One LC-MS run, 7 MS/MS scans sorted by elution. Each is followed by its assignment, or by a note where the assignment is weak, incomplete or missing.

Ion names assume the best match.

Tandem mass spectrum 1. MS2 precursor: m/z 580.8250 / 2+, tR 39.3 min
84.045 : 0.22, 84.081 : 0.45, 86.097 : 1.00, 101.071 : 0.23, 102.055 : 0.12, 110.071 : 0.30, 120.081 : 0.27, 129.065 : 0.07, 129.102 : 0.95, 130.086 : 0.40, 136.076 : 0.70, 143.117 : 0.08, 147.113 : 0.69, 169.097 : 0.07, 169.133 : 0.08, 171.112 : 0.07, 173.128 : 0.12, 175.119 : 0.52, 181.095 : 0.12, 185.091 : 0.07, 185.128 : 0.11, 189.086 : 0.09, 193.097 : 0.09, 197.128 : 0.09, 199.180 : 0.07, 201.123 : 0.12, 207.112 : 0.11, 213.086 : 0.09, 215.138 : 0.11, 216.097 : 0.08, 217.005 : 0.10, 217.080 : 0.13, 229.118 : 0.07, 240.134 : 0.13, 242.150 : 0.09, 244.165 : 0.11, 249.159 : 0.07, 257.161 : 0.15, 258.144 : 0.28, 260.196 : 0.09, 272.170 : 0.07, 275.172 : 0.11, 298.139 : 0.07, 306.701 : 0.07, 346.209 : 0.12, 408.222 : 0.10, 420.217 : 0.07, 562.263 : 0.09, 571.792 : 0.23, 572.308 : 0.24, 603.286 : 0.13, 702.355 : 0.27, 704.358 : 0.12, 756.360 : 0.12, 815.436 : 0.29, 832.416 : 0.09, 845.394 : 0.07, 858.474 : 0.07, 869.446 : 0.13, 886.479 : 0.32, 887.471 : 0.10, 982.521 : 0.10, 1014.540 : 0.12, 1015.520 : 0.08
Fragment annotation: [(147.11, "y1"), (275.17, "y2"), (346.21, "y3"), (603.29, "b4"), (702.36, "b5"), (815.44, "b6"), (408.22, "b6^2"), (886.48, "b7"), (1014.54, "b8"), (129.10, "y1-18"), (130.09, "y1-17"), (257.16, "y2-18"), (258.14, "y2-17"), (869.45, "b7-17"), (572.31, "prec-17^2"), (185.13, "internal LA"), (201.12, "internal EV-28"), (229.12, "internal EV"), (84.05, "immonium E-18"), (84.08, "immonium K-17"), (86.10, "immonium L/I"), (101.07, "immonium Q"), (102.06, "immonium E"), (136.08, "immonium Y")]
Likeliest peptide: [Delta:H(2)C(2)]-QRYEVLAQK
ID confidence: 0.60

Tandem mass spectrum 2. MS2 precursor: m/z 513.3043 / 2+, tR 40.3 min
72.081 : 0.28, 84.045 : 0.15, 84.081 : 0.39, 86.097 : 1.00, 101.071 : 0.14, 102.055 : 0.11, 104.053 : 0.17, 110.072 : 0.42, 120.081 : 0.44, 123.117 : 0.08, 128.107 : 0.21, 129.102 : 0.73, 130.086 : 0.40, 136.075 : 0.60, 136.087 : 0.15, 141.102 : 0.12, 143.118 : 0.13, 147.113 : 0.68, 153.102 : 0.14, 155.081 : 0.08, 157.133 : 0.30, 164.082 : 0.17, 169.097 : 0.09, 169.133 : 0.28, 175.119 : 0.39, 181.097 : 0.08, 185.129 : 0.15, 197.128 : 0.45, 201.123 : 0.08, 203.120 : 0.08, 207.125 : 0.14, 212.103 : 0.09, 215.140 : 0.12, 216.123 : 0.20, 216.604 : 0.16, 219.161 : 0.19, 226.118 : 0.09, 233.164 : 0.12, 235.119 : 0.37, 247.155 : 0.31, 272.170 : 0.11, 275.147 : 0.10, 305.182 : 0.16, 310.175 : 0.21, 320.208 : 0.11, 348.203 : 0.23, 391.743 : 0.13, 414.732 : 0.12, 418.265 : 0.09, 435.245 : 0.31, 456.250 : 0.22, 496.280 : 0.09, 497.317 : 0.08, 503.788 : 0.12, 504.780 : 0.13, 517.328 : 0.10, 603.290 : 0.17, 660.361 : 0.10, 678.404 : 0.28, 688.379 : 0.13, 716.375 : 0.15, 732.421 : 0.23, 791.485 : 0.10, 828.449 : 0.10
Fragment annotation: nothing assigned
Likeliest peptide: not identified

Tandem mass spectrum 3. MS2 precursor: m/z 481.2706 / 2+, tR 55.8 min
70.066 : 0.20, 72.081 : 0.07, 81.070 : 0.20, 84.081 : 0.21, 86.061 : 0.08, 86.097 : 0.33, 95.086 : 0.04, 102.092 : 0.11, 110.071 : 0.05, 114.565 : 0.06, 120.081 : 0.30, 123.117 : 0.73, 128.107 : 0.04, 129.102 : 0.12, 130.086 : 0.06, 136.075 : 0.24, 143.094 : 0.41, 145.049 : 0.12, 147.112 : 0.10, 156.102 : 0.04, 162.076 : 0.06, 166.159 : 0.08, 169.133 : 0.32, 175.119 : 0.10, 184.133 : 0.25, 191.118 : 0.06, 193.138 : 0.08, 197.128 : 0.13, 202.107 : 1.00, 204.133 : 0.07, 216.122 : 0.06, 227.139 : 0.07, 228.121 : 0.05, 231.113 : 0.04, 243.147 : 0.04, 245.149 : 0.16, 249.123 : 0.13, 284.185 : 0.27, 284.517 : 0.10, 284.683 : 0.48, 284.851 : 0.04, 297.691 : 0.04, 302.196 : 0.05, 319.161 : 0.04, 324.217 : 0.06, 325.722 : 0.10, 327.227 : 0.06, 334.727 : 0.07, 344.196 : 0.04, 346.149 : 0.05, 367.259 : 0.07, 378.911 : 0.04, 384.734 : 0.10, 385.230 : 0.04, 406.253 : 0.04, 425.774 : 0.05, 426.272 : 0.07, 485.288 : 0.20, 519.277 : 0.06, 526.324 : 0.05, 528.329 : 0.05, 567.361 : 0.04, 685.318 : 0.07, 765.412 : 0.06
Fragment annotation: [(147.11, "y1"), (204.13, "y2"), (319.16, "y3"), (519.28, "y5"), (765.41, "y7"), (197.13, "b2"), (344.20, "b3"), (129.10, "y1-18"), (130.09, "y1-17"), (169.13, "a2"), (70.07, "immonium P"), (72.08, "immonium V"), (84.08, "immonium K-17"), (86.10, "immonium L/I"), (120.08, "immonium F")]
Likeliest peptide: PVFVSLDGK
ID confidence: 0.80

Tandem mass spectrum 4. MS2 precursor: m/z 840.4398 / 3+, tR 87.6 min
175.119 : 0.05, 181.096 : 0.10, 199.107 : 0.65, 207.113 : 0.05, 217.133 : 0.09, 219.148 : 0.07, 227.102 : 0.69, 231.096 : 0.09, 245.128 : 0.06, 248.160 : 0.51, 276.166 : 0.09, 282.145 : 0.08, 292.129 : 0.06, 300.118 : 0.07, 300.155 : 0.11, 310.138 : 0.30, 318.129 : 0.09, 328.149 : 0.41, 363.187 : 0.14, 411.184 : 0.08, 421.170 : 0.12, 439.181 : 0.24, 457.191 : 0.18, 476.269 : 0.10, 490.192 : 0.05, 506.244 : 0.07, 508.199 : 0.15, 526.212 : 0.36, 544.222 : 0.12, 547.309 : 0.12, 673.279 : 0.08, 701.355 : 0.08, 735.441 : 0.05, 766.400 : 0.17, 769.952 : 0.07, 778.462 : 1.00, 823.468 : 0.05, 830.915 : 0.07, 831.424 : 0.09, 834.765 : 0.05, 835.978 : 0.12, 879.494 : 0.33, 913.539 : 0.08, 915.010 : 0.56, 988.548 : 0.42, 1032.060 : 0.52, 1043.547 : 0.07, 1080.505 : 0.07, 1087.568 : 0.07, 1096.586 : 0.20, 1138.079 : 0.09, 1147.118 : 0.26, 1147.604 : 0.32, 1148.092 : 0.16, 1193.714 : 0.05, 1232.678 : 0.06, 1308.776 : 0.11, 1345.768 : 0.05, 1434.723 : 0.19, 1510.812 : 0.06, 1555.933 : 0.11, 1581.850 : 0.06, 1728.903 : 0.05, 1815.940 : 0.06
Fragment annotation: [(248.16, "y2"), (363.19, "y3"), (476.27, "y4"), (547.31, "y5"), (913.54, "y9"), (1232.68, "y11"), (1345.77, "y12"), (1555.93, "y14"), (778.46, "y14^2"), (835.98, "y15^2"), (879.49, "y16^2"), (915.01, "y17^2"), (988.55, "y18^2"), (1032.06, "y19^2"), (1096.59, "y20^2"), (1147.12, "y21^2"), (227.10, "b2"), (328.15, "b3"), (457.19, "b4"), (544.22, "b5"), (769.95, "y14-17^2"), (1087.57, "y20-18^2"), (310.14, "b3-18"), (439.18, "b4-18"), (526.21, "b5-18"), (673.28, "b6-18"), (199.11, "a2"), (300.16, "a3"), (834.77, "prec-17^3"), (231.10, "internal TE"), (300.12, "internal SDP"), (318.13, "internal TES"), (421.17, "internal FASD")]
Likeliest peptide: [Delta:H(2)C(2)]-EATESFASDPILYRPVAVALDTK
ID confidence: 0.90
Precursor mass error: +0.8 ppm

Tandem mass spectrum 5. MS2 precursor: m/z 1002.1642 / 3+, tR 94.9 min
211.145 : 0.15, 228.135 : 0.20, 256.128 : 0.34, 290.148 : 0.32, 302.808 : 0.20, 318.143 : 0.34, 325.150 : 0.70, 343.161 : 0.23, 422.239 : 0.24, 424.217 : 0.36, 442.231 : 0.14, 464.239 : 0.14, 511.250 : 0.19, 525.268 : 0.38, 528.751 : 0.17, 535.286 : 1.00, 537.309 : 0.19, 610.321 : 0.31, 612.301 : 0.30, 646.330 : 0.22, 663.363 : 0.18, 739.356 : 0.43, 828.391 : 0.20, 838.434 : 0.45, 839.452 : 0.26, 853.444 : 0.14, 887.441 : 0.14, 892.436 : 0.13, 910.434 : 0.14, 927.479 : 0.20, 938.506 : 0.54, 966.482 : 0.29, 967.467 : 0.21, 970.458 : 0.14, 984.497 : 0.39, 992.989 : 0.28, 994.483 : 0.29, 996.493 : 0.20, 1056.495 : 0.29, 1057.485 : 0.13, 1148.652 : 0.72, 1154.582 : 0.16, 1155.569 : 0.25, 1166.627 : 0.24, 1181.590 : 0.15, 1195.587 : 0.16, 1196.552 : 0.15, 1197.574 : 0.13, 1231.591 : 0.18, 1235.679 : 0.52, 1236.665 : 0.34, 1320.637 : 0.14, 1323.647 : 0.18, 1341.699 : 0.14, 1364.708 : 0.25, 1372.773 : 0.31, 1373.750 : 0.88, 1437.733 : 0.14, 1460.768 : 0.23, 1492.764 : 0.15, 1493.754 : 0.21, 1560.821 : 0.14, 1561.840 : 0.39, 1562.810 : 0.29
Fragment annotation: [(422.24, "y3"), (938.51, "y7"), (1148.65, "y9"), (1235.68, "y10"), (1364.71, "y11"), (1492.76, "y13"), (318.14, "b2"), (828.39, "b7"), (1056.50, "b9"), (1155.57, "b10"), (966.48, "y17-17^2"), (910.43, "b8-17"), (290.15, "a2"), (996.49, "prec-17^3"), (511.25, "internal PPSTQ"), (610.32, "internal PPSTQV")]
Likeliest peptide: [Delta:H(2)C(2)]-QYPPSTQVEVQNDGAESPIFQQLFQK
ID confidence: 0.35

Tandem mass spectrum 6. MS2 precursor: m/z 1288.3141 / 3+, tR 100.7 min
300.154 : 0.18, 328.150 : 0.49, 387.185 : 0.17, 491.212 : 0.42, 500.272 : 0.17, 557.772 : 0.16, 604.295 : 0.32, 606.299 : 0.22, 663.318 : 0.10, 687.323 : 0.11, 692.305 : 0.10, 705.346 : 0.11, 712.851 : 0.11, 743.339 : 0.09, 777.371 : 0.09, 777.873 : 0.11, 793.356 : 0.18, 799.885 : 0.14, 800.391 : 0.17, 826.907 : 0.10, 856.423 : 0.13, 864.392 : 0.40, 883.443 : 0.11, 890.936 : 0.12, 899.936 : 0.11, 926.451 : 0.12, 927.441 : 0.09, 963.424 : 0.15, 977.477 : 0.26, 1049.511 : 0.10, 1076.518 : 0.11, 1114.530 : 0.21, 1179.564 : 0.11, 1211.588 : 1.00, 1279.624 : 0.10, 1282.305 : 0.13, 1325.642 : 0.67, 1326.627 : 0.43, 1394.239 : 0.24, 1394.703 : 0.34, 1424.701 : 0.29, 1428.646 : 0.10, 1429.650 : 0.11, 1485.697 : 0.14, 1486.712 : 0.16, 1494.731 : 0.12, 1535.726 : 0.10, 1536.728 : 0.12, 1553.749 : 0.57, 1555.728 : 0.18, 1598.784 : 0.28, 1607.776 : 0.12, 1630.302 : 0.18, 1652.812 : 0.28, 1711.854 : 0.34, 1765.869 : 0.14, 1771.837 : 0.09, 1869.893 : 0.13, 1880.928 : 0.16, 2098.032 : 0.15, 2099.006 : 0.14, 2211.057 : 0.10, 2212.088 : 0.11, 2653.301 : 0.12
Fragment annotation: [(692.31, "y6"), (793.36, "y7"), (864.39, "y8"), (977.48, "y9"), (1114.53, "y10"), (557.77, "y10^2"), (1211.59, "y11"), (606.30, "y11^2"), (1325.64, "y12"), (663.32, "y12^2"), (1424.70, "y13"), (712.85, "y13^2"), (1553.75, "y14"), (777.37, "y14^2"), (1652.81, "y15"), (826.91, "y15^2"), (1765.87, "y16"), (883.44, "y16^2"), (1880.93, "y17"), (1630.30, "y30^2"), (328.15, "b3"), (491.21, "b4"), (604.30, "b5"), (705.35, "b6"), (963.42, "b8"), (1076.52, "b9"), (1428.65, "b12"), (1485.70, "b13"), (743.34, "b13^2"), (1598.78, "b14"), (799.89, "b14^2"), (1711.85, "b15"), (856.42, "b15^2"), (899.94, "b16^2"), (1869.89, "b17"), (2098.03, "b19"), (1049.51, "b19^2"), (1535.73, "y14-18"), (1536.73, "y14-17"), (687.32, "b6-18"), (890.94, "b16-18^2"), (926.45, "b17-18^2"), (300.15, "a3"), (1282.31, "prec-18^3"), (387.19, "internal SALD"), (777.87, "y14^2 13C"), (800.39, "b14^2 13C"), (1429.65, "b12 13C"), (1486.71, "b13 13C")]
Likeliest peptide: [Acetyl]-EGVYITEEIHNTGLLSALDLVEVNPHLATSEEEAK
ID confidence: 0.90
Precursor mass error: +1.2 ppm

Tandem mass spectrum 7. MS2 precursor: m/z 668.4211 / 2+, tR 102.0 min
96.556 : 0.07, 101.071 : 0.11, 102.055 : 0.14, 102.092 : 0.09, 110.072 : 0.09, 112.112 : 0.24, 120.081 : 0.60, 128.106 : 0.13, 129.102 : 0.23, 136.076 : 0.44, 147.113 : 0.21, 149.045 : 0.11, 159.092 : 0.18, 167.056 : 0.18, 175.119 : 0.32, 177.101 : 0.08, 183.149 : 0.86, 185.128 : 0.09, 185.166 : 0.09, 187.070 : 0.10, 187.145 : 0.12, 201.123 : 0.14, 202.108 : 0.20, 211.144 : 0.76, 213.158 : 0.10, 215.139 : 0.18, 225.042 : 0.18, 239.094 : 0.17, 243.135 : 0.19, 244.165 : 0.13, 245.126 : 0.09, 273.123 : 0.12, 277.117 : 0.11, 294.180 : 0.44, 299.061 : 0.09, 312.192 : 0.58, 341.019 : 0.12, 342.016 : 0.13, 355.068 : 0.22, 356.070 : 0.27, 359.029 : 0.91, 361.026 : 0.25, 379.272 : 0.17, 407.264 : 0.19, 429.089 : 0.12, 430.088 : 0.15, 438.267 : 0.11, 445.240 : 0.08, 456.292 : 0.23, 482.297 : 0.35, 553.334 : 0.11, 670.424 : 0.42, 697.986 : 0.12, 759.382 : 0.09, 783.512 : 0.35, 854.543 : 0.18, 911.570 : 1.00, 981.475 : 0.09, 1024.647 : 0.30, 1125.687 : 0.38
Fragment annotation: [(175.12, "y1"), (456.29, "y4"), (670.42, "y6"), (783.51, "y7"), (854.54, "y8"), (911.57, "y9"), (1024.65, "y10"), (1125.69, "y11"), (211.14, "b2"), (312.19, "b3"), (482.30, "b5"), (553.33, "b6"), (294.18, "b3-18"), (407.26, "b4-18"), (183.15, "a2"), (185.13, "internal AL"), (187.15, "internal LT-28"), (215.14, "internal LT")]
Likeliest peptide: [Delta:H(2)C(2)]-ALTLGALTLPLAR
ID confidence: 0.85
Precursor mass error: -0.7 ppm

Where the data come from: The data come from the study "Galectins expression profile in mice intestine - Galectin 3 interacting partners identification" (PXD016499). The sample analysed here came from Mus musculus. Cleaved with trypsin. Fragmentation was carried out by HCD.